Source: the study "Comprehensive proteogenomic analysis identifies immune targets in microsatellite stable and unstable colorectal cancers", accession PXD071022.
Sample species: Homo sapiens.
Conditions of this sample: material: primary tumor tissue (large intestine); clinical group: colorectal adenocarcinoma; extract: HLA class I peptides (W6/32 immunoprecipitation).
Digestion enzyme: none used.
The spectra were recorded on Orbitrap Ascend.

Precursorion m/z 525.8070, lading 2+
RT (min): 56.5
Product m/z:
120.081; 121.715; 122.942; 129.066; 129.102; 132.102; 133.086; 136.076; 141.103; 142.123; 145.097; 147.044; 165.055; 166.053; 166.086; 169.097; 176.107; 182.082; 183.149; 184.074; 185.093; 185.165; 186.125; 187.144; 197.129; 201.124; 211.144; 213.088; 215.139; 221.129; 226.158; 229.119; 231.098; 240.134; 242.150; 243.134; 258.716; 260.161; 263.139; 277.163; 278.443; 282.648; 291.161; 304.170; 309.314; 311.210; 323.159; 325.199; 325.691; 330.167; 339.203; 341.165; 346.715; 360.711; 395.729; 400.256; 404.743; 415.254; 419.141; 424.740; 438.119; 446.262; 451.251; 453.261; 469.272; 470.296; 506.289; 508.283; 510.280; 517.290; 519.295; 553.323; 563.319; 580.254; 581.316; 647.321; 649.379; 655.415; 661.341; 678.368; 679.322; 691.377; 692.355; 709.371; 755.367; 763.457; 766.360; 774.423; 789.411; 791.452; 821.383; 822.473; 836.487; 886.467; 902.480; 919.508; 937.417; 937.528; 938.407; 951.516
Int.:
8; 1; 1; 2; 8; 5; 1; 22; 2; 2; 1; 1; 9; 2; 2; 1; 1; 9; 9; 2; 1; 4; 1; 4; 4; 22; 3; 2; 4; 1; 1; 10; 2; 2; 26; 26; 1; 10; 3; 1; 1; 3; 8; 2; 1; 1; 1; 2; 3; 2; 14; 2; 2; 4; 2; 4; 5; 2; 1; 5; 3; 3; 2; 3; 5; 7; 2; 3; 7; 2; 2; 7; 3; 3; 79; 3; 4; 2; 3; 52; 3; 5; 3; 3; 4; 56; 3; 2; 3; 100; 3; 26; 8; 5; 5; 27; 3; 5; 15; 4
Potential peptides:
  APRAGQPLQL	99%
Precursor error: +1.2 ppm; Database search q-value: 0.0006; Source protein: 3-mercaptopyruvate sulfurtransferase (MPST, P25325); Location: 22-31; Precursor neutral mass: 1049.599 Da; Order not fixed by the main ion series: A1-P2, A4-G5
Assignments: 132.102 y1 +L, 260.161 y2 +Q, 470.296 y4 +PL, 169.097 b2 +AP, 325.199 b3 +R, 453.261 b5 +AG, 581.316 b6 +Q, 291.161 b6^2+, 678.368 b7 +P, 791.452 b8 +L, 919.508 b9 +Q, 242.150 y2-18, 243.134 y2-17, 282.648 b6-17^2+, 661.341 b7-17, 774.423 b8-17, 902.480 b9-17, 451.251 b9-18^2+, 141.103 a2, 553.323 a6, 763.457 a8, 517.290 parent-17^2+, 129.066 internal AG, 183.149 internal PL-28, 211.144 internal PL, 339.203 internal QPL, 510.280 internal PRAGQ